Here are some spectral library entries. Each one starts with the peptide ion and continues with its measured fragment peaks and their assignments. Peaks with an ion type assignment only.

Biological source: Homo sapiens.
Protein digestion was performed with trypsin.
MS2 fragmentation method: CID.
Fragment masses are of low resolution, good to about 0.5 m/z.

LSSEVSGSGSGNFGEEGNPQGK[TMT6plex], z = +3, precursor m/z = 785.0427
[329.85, 100] y4++
[658.09, 56] y4
[433.26, 55] y2
[1695.48, 44] b18
[919.28, 43] y17++
[747.26, 25] b8
[772.42, 24] y5
[646.13, 23] y10++
[804.14, 22] b9 or y14++
[659.00, 21] y4 M+1
[415.16, 20] y2-H2O or y6++
[847.82, 17] y15++
[516.11, 16] b5
[1696.49, 16] b18 M+1
Match confidence: near certain, 99%